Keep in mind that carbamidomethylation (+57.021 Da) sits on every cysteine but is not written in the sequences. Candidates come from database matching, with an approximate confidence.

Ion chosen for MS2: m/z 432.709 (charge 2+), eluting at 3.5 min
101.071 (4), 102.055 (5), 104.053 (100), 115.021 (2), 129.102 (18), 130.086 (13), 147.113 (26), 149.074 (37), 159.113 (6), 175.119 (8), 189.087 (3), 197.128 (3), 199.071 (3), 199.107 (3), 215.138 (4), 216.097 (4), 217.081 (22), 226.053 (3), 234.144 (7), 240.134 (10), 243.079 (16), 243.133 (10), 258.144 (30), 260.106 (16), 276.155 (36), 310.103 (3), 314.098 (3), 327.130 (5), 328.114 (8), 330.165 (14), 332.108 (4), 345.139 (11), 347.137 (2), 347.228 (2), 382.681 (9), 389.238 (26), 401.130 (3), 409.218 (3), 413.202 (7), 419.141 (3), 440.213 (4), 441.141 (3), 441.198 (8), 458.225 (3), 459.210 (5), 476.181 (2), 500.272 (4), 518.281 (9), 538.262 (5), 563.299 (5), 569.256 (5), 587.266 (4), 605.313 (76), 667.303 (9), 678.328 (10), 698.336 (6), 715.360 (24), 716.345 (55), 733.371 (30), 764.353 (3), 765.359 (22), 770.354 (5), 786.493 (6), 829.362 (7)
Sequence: MQSEIEK
Probability correct: 99%
Modifications: none
Elemental formula: C35H61N9O14S
Calculated monoisotopic mass: 863.4059 Da
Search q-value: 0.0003
Observed mass: 863.403 Da
What each peak is:
| m/z | ion |
|---|---|
| 101.071 | immonium Q |
| 102.055 | immonium E |
| 104.053 | immonium M |
| 129.102 | y1-H2O |
| 130.086 | y1-NH3 |
| 147.113 | y1 |
| 189.087 | internal SE-CO |
| 199.071 | internal SE-H2O |
| 215.138 | internal EI-CO |
| 216.097 | internal QS |
| 217.081 | internal SE |
| 243.079 | b2-NH3 |
| 243.133 | internal EI |
| 258.144 | y2-H2O |
| 260.106 | b2 |
| 276.155 | y2 |
| 327.130 | internal QSE-H2O |
| 330.165 | internal SEI |
| 345.139 | internal QSE |
| 347.137 | b3 |
| 389.238 | y3 |
| 458.225 | internal QSEI |
| 459.210 | internal SEIE |
| 476.181 | b4 |
| 500.272 | y4-H2O |
| 518.281 | y4 |
| 605.313 | y5 |
| 715.360 | y6-H2O |
| 716.345 | y6-NH3 |
| 733.371 | y6 |

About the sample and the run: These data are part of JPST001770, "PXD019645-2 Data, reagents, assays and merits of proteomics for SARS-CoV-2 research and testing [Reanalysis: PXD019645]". Protease: trypsin. Acquisition instrument: Orbitrap Fusion Lumos.